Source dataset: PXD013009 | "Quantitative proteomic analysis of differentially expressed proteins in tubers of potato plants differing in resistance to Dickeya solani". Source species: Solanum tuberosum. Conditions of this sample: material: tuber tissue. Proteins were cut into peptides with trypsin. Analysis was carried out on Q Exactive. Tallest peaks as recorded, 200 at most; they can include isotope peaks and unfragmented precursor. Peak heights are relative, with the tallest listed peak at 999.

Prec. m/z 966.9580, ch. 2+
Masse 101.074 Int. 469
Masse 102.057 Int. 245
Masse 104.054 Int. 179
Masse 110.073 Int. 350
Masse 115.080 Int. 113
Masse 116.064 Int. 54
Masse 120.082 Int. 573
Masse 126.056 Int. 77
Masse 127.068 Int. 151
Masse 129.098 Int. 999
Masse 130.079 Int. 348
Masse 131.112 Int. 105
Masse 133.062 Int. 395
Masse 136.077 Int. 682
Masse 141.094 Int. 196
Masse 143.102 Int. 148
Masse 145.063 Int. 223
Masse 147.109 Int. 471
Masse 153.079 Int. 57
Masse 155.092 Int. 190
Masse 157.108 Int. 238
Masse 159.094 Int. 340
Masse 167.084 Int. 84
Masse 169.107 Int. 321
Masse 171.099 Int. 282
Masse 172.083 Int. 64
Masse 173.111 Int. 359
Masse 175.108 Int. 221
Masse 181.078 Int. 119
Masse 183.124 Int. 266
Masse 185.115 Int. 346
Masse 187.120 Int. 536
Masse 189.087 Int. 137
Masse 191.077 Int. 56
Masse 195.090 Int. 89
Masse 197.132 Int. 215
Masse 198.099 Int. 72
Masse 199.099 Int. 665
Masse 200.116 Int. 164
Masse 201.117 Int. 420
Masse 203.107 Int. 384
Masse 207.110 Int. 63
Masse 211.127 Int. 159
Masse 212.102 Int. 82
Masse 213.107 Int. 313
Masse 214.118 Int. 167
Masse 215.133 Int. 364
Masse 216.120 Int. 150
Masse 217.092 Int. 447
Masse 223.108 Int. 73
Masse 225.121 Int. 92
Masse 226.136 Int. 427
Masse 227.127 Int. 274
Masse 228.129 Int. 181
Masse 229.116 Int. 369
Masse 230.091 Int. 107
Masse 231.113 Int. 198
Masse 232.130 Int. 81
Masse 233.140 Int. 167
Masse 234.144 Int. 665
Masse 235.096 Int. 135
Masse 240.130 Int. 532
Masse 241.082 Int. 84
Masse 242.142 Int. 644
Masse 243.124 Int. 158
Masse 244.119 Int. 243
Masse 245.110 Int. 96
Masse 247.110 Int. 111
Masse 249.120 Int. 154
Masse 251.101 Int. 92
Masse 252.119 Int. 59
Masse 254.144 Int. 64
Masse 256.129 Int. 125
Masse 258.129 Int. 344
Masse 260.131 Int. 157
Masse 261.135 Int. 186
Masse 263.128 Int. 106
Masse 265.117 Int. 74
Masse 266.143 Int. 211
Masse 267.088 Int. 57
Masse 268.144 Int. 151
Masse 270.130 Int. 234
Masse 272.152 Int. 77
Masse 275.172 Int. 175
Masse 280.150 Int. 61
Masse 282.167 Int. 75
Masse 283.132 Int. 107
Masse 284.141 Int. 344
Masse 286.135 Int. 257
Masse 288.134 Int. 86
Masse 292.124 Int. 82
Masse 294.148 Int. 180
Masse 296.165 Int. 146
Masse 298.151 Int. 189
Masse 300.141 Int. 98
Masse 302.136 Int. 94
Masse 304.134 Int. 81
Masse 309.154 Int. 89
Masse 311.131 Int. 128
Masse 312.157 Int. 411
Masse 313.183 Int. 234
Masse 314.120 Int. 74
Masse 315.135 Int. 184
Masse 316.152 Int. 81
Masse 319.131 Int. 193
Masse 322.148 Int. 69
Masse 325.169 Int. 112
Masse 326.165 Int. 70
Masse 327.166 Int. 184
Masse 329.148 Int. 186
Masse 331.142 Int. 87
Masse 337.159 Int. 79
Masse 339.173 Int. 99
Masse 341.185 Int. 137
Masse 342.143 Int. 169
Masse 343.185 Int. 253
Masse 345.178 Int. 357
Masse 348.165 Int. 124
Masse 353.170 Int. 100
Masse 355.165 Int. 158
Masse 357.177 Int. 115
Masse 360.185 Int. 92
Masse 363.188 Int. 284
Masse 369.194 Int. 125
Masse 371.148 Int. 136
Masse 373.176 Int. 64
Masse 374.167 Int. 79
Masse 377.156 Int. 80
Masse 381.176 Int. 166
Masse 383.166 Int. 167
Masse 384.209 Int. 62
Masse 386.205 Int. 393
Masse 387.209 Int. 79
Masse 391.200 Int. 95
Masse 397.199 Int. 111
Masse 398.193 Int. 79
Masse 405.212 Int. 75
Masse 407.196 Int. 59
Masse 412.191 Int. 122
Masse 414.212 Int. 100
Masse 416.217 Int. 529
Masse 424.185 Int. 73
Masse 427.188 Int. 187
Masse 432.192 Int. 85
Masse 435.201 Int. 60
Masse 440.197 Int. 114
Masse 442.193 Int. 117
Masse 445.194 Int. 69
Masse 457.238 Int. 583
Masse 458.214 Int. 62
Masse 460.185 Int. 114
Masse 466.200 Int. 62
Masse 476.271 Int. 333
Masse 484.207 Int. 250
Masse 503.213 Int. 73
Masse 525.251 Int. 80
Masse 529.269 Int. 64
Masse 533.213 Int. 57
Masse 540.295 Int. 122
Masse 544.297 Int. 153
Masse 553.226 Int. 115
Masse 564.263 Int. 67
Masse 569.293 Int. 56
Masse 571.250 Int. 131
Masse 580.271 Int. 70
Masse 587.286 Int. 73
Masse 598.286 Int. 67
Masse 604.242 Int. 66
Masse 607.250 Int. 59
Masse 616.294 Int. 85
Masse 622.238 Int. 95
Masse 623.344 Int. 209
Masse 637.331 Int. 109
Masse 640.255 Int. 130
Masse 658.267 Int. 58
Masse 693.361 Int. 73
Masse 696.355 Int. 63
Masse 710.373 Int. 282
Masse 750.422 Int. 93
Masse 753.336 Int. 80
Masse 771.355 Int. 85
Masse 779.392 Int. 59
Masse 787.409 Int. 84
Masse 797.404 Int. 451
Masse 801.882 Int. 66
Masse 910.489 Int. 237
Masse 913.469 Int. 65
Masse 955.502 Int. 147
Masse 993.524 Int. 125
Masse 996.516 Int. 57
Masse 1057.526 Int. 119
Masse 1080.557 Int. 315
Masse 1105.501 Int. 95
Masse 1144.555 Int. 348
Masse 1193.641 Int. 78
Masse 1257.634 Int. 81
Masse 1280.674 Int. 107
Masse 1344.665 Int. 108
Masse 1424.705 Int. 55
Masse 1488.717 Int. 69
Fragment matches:
234.14  y2
363.19  y3
476.27  y4
623.34  y5
710.37  y6
797.40  y7
910.49  y8
1057.53  y9
529.27  y9^2
1144.56  y10
1257.63  y11
1344.67  y12
1488.72  y14
445.19  b4
345.18  y3-H2O
779.39  y7-H2O
993.52  y9-CH4SO
1080.56  y10-CH4SO
564.26  y10-NH3^2
1193.64  y11-CH4SO
1280.67  y12-CH4SO
312.16  b3-H2O
427.19  b4-H2O
484.21  b5-H2O
658.27  b7-H2O
771.36  b8-H2O
189.09  a2
104.05  immonium M
120.08  immonium F
Assignment: ESLDGSSLSM[Oxidation]LSSFLESK
Est. probability: 99%
Modifications: oxidation on M10 | Formula: C81H133N19O33S | Calculated mass: 1931.9034 Da | Bond coverage: 12 of 17 | Precursor neutral mass: 1931.901 Da | Stretches of unproven order: E1-D4, G5-S6, S17-K18